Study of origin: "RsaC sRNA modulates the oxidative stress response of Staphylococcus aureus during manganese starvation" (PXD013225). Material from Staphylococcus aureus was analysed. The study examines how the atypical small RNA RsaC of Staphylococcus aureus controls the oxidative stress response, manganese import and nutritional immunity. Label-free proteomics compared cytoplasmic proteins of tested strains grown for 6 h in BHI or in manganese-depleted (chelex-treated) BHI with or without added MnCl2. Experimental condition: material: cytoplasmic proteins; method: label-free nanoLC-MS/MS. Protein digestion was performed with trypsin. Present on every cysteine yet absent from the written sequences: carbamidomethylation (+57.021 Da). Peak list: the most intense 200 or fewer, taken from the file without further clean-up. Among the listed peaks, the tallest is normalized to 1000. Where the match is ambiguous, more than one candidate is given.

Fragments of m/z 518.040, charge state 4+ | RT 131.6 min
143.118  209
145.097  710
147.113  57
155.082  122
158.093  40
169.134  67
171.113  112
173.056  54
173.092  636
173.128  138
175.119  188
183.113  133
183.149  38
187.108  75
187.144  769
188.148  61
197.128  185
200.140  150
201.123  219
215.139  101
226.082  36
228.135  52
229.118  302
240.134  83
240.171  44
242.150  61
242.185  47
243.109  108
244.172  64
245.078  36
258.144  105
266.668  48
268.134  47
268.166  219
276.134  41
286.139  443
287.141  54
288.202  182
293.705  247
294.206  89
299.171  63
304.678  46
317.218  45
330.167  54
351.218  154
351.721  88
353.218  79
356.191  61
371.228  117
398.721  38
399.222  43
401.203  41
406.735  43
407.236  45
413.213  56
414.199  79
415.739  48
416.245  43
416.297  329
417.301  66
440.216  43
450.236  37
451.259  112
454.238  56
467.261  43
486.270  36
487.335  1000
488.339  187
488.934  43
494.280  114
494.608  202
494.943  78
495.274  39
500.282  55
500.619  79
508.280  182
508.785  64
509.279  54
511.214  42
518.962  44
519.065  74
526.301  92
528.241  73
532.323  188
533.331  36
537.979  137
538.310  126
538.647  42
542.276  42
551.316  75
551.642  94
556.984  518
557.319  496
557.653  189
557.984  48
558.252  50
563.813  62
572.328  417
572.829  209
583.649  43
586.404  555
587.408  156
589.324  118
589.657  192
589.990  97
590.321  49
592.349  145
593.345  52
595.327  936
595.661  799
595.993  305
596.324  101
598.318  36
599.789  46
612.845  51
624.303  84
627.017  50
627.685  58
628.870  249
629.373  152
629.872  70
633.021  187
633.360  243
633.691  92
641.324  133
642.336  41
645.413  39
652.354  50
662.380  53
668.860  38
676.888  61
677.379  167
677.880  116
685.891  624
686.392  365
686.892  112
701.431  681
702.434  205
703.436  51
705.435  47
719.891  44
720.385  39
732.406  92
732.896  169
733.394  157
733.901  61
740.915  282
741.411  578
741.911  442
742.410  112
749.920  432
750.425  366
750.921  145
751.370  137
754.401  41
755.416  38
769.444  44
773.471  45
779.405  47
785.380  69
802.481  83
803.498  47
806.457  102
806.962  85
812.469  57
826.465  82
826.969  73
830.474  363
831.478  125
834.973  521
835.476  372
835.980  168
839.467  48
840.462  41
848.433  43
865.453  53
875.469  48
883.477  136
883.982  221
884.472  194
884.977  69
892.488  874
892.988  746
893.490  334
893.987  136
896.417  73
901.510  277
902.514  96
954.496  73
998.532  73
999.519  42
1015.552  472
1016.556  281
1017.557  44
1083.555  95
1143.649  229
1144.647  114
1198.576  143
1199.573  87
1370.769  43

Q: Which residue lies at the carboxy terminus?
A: Arginine (R)

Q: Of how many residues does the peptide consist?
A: 19 residues long.

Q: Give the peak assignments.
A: y1 +R at 175.119, y2 +L at 288.202, y3 +K at 416.297, y4 +A at 487.335, y4²⁺ at 244.172, y5 +V at 586.404, y5²⁺ at 293.705, y6 +D at 701.431, y6²⁺ at 351.218, y7 +E at 830.474, y7²⁺ at 415.739, y8 +A at 901.510, y8²⁺ at 451.259, y9 +N at 1015.552, y9²⁺ at 508.280, y10 +K at 1143.649, y10²⁺ at 572.328, y11²⁺ +L at 628.870, y12 +N at 1370.769, y12²⁺ at 685.891, y13²⁺ +Q at 749.920, y13³⁺ at 500.282, y14²⁺ +L at 806.457, y14³⁺ at 537.979, y15²⁺ +G at 834.973, y15³⁺ at 556.984, y16²⁺ +D at 892.488, y16³⁺ at 595.327, y17³⁺ +I at 633.021, b2 +AT at 173.092, b4 +ID at 401.203, y1-NH3 at 158.093, y3-NH3²⁺ at 200.140, y7-H2O at 812.469, y7-H2O²⁺ at 406.735, y9-NH3 at 998.532, y10-NH3²⁺ at 563.813, y12-H2O²⁺ at 676.888, y12-NH3²⁺ at 677.379, y13-H2O²⁺ at 740.915, y13-NH3²⁺ at 741.411, y15-NH3²⁺ at 826.465, y16-H2O²⁺ at 883.477, b2-H2O at 155.082, b3-H2O at 268.166, b5-H2O at 440.216, a2 at 145.097, int GL-CO at 143.118, int GL at 171.113, int DG at 173.056, int TI-CO at 187.144, int TI-H2O at 197.128, int ID-CO at 201.123, int TI at 215.139, int NL at 228.135, int ID at 229.118, int LQ at 242.150, int LK at 242.185, int QN at 243.109, int ED at 245.078, int IDG at 286.139, int GLQ at 299.171, int TID at 330.167, int LQN at 356.191, int IDGL at 399.222, int GLQN at 413.213, int DGLQ at 414.199, int TI-CO M+1 at 188.148, int IDG M+1 at 287.141, y5²⁺ M+1 at 294.206, y6²⁺ M+1 at 351.721, y7-H2O²⁺ M+1 at 407.236, y7²⁺ M+1 at 416.245, y3 M+1 at 417.301, y4 M+1 at 488.339, y13³⁺ M+1 at 500.619, y9²⁺ M+1 at 508.785, y14³⁺ M+1 at 538.310, y14³⁺ M+2 at 538.647, y15³⁺ M+1 at 557.319, y15³⁺ M+2 at 557.653, y15³⁺ M+3 at 557.984, y10²⁺ M+1 at 572.829, y5 M+1 at 587.408, y16³⁺ M+1 at 595.661, y16³⁺ M+2 at 595.993, y16³⁺ M+3 at 596.324, y11²⁺ M+1 at 629.373, y11²⁺ M+2 at 629.872, y17³⁺ M+1 at 633.360, y17³⁺ M+2 at 633.691, y12-NH3²⁺ M+1 at 677.880, y12²⁺ M+1 at 686.392, y12²⁺ M+2 at 686.892, y6 M+1 at 702.434, y6 M+2 at 703.436, y13-NH3²⁺ M+1 at 741.911, y13-NH3²⁺ M+2 at 742.410, y13²⁺ M+1 at 750.425, y13²⁺ M+2 at 750.921, y14²⁺ M+1 at 806.962, y15-NH3²⁺ M+1 at 826.969, y7 M+1 at 831.478, y15²⁺ M+1 at 835.476, y15²⁺ M+2 at 835.980, y16-H2O²⁺ M+1 at 883.982, y16²⁺ M+1 at 892.988, y16²⁺ M+2 at 893.490, y16²⁺ M+3 at 893.987, y8 M+1 at 902.514, y9 M+1 at 1016.556, y9 M+2 at 1017.557, y10 M+1 at 1144.647

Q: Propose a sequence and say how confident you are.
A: ATIDGLQNLKNAEDVAKLR
Estimated probability: 99%

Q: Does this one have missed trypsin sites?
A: missed=2; after K10 and K17.

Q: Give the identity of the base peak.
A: For m/z 487.335, the assignment is y4: the last 4 residues (AKLR), charge 1+.

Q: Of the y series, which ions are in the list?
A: y1, y2, y3, y4, y5, y6, y7, y8, y9, y10, y11, y12, y13, y14, y15, y16 and y17.

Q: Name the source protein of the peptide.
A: Small ribosomal subunit protein uS5 (rpsE, P66578), residues 139 to 157.